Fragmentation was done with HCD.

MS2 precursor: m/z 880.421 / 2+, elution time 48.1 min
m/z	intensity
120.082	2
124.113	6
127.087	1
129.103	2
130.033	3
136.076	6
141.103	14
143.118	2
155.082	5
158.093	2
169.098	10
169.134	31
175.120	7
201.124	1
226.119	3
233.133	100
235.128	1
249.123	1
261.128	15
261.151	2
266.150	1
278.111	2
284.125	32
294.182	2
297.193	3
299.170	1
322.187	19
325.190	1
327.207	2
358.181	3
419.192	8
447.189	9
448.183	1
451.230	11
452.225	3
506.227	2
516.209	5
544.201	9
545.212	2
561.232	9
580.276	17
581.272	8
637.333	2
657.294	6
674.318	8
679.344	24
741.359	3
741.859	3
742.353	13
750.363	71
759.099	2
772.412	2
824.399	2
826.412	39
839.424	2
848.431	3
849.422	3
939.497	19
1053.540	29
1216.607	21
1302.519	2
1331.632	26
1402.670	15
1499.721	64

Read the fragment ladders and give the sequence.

Precursor: m/z 880.421; charge: 2+; neutral mass: 1758.827 Da.

With water plus a proton (19.018) as the starting point, the y ladder from the C-terminus reads:
y1 175.120: +156.102 = R
y2 322.187: +147.067 = F
y3 451.230: +129.043 = E
y4 580.276: +129.046 = E
y5 679.344: +99.068 = V
y6 826.412: +147.068 = F
y7 939.497: +113.085 = L/I
y8 1053.540: +114.043 = N
y9 1216.607: +163.067 = Y
y10 1331.632: +115.025 = D
y11 1402.670: +71.038 = A
y12 1499.721: +97.051 = P
Remaining mass between the last y ion and MH+: 260.11 = possibly L/I + M(+15.99), or P + Y (order not shown)

With a proton (1.007) as the starting point, the b ladder from the N-terminus reads:
b2 261.128: +260.121 = possibly L/I + M(+15.99), or P + Y (order not shown)
b3 358.181: +97.053 = P

Partial sequence: {260.121}PADYNLFVEEFR. L stands for leucine or isoleucine, which have the same mass.

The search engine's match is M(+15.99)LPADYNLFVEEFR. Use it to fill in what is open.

The gap of 260.121 is M(+15.99)L, calculated 260.119.
Peptide mass: 1758.829 Da (calculated).

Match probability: 0.99
Annotation:
| m/z | ion |
|---|---|
| 175.12 | y(1)+ |
| 322.19 | y(2)+ |
| 451.23 | y(3)+ |
| 580.28 | y(4)+ |
| 679.34 | y(5)+ |
| 826.41 | y(6)+ |
| 939.50 | y(7)+ |
| 1053.54 | y(8)+ |
| 1216.61 | y(9)+ |
| 1331.63 | y(10)+ |
| 1402.67 | y(11)+ |
| 1499.72 | y(12)+ |
| 750.36 | y(12)++ |
| 261.13 | b(2)+ |
| 358.18 | b(3)+ |
| 158.09 | y(1)-NH3+ |
| 741.36 | y(12)-H2O++ |
| 294.18 | b(3)-CH4SO+ |
| 233.13 | a(2)+ |
| 848.43 | prec-CH4SO++ |
| 141.10 | int(PA-CO) |
| 169.10 | int(PA) |
| 284.13 | int(PAD) |
| 447.19 | int(PADY) |
| 506.23 | int(DYNL) |
| 561.23 | int(PADYN) |
| 674.32 | int(PADYNL) |
| 120.08 | Imm-F |
| 136.08 | Imm-Y |
| 741.86 | y(12)-H2O++ 13C |